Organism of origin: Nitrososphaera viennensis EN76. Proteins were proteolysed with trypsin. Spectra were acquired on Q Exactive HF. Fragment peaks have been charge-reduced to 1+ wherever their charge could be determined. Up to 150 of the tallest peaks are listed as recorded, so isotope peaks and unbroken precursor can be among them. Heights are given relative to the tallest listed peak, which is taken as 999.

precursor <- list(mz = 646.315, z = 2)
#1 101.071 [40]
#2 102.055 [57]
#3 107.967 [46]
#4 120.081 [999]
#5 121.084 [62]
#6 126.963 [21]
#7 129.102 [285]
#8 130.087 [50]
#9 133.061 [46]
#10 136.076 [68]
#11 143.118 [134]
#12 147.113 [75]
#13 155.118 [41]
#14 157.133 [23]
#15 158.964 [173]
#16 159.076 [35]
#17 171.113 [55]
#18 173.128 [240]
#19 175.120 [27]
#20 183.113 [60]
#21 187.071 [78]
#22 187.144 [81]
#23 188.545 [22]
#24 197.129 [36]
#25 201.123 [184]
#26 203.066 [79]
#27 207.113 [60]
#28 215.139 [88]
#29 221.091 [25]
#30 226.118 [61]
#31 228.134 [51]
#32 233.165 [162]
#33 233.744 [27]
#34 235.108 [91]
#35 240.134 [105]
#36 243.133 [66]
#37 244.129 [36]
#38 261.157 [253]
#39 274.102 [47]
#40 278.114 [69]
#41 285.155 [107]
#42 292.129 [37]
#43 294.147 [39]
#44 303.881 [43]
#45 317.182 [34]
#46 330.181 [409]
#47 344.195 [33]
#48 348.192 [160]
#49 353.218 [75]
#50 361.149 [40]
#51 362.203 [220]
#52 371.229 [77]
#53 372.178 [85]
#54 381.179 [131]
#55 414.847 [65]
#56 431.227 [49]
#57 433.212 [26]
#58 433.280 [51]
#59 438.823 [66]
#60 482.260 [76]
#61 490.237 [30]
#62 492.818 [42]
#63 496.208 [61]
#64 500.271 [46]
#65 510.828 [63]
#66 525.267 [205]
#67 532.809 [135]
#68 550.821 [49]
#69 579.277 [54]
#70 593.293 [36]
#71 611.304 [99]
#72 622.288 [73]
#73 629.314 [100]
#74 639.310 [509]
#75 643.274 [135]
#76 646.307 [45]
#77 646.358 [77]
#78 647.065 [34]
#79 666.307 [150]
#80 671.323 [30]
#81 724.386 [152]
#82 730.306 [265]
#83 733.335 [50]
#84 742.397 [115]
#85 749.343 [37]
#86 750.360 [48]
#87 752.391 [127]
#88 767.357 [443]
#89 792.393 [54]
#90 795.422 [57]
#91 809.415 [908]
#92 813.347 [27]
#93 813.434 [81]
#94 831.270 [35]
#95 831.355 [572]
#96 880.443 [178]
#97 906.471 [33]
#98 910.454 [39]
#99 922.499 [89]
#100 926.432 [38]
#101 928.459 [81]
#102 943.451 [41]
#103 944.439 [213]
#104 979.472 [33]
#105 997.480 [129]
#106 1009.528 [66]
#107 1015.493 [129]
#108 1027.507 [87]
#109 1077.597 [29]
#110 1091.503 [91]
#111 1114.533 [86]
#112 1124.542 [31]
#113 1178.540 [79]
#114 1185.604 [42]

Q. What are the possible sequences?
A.
  LSFLTSFDSM(ox)K [0.99]

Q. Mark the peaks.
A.
m/z 120.081: immonium F
m/z 831.355: y7
m/z 767.357: y7-64
m/z 330.181: b3-18
m/z 129.102: y1-18
m/z 730.306: y6
m/z 173.128: a2
m/z 944.439: y8
m/z 201.123: b2
m/z 880.443: y8-64
m/z 348.192: b3
m/z 666.307: y6-64
m/z 643.274: y5
m/z 381.179: y3
m/z 1091.503: y9
m/z 1027.507: y9-64
m/z 1114.533: y10-64
m/z 1178.540: y10
m/z 147.113: y1
m/z 121.084: immonium F iso1
m/z 496.208: y4
m/z 183.113: b2-18
m/z 579.277: y5-64
m/z 130.087: y1-17
m/z 294.147: y2
m/z 926.432: y8-18
m/z 317.182: y3-64
m/z 813.347: y7-18